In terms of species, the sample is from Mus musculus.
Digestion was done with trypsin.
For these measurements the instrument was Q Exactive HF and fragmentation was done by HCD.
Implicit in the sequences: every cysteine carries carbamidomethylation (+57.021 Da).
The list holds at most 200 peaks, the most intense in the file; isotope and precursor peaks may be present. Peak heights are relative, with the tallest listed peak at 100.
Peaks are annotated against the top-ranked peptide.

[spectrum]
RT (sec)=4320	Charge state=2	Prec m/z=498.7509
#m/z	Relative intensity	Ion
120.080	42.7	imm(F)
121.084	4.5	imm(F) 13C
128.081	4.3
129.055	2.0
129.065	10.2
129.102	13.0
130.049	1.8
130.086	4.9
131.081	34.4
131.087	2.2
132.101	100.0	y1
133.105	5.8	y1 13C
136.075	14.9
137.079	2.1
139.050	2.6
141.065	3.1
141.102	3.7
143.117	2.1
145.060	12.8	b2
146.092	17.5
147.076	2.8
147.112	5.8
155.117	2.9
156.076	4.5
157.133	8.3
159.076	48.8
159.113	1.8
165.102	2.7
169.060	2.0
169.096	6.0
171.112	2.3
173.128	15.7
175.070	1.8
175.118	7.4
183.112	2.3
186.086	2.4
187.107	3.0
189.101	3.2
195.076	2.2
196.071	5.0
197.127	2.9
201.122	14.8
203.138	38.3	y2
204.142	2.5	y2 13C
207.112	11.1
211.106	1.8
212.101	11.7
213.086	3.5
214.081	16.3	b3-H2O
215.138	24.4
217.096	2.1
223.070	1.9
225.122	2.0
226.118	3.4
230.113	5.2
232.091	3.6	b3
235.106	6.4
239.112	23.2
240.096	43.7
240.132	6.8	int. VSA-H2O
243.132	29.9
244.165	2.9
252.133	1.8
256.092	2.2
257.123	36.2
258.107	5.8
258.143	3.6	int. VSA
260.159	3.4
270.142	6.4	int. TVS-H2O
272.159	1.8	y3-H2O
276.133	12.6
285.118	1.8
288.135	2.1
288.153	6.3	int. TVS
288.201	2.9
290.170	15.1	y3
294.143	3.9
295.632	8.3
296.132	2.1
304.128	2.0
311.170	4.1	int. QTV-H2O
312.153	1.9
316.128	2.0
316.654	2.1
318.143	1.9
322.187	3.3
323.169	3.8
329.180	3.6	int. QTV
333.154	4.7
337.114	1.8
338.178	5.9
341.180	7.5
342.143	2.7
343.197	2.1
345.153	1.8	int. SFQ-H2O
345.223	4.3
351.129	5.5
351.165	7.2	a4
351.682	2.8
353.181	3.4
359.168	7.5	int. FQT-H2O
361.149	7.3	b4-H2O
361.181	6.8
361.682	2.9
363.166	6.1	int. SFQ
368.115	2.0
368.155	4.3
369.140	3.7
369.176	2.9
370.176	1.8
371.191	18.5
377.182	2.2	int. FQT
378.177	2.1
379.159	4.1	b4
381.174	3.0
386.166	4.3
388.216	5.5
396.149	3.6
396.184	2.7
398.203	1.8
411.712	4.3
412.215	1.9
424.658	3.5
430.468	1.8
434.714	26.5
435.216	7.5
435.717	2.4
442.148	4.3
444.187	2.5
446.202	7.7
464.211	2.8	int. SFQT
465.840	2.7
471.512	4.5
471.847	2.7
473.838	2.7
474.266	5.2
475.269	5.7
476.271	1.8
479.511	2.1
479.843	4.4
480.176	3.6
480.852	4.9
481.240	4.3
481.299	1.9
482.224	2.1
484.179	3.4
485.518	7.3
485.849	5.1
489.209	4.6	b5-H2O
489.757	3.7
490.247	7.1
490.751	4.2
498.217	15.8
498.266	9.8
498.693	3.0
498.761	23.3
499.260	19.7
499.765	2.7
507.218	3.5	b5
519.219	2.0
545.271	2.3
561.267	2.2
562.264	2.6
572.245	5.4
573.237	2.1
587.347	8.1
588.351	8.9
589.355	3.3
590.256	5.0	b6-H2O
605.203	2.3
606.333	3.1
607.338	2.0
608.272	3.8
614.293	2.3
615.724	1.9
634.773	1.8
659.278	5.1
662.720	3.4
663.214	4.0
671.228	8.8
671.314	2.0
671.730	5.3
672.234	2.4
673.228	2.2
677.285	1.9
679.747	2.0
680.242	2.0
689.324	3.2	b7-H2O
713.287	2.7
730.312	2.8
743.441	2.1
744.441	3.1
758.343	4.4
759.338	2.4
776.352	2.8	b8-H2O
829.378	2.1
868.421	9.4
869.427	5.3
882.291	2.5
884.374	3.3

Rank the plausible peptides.
GSSFQTVSAL - near certain, 99%

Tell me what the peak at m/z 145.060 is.
m/z 145.060 = b2; the first 2 residues (GS), charge 1+.

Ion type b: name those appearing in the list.
b2, b3, b4 and b5.